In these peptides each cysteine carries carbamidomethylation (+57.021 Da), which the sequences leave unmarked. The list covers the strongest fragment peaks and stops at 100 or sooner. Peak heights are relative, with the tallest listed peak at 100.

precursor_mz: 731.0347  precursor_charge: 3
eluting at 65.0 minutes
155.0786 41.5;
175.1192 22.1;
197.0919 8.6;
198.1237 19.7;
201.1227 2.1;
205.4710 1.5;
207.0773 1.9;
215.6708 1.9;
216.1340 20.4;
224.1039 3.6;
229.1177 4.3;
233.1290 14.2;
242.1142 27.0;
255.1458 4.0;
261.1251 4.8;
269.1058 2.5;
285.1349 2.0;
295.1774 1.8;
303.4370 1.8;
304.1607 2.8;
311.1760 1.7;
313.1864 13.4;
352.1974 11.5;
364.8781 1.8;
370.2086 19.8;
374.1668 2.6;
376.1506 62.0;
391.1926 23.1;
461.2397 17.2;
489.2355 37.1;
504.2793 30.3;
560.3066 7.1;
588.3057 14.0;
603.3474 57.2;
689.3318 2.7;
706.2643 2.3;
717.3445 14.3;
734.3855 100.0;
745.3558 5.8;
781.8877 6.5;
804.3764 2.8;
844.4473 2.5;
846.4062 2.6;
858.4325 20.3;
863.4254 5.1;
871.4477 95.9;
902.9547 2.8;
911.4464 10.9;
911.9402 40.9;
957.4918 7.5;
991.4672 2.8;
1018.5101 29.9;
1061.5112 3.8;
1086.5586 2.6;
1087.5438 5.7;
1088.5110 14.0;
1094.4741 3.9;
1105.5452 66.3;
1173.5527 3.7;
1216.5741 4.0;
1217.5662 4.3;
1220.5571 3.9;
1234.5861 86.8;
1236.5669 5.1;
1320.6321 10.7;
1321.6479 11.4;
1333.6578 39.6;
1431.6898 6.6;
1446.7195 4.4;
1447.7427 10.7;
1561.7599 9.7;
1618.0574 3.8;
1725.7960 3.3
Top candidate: GPSKPYDLVESFHMVISER
ID confidence: 0.99
Could also be: none in contention
Formula: C98H151N25O30S; Monoisotopic mass: 2190.0779 Da; Precursor mass error: +2.0 ppm; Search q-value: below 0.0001; Protein: Adenosine deaminase domain-containing protein (SMACR_07113, A0A8S8ZWW9); Protein positions: 82-100; Order taken from the database: G1-P2, P5-Y6
Marked peaks: b2 (155.0786) | y1 (175.1192) | internal-SK-H2O (198.1237) | internal-IS (201.1227) | internal-SK (216.1340) | b3-H2O (224.1039) | internal-DL (229.1177) | internal-PY-CO (233.1290) | b3 (242.1142) | internal-PY (261.1251) | internal-HM (269.1058) | internal-FH (285.1349) | internal-PSK-H2O (295.1774) | y2 (304.1607) | internal-PSK (313.1864) | b4-H2O (352.1974) | b4 (370.2086) | y3-NH3 (374.1668) | internal-PYD (376.1506) | y3 (391.1926) | internal-PYDL (489.2355) | y4 (504.2793) | internal-PYDLV (588.3057) | y5 (603.3474) | internal-PYDLVE (717.3445) | y6 (734.3855) | b7 (745.3558) | b8 (858.4325) | y7 (871.4477) | y15^2 (911.4464) | b9 (957.4918) | y8 (1018.5101) | b10 (1086.5586) | y9-H2O (1087.5438) | y9-NH3 (1088.5110) | y9 (1105.5452) | y10-H2O (1216.5741) | y10-NH3 (1217.5662) | y10 (1234.5861) | b12 (1320.6321) | y11 (1333.6578) | y12 (1446.7195) | y13 (1561.7599)

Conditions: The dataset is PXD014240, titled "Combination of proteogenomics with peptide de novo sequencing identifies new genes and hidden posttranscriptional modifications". The material is from Sordaria macrospora. Recorded for this sample: strain: R19027 (wild type); genotype: wild type; genome: PRJNA391581; material: mycelium; time: 7 days; medium: BMM liquid medium; method: trypsin digestion, pH 8. Protease used: trypsin.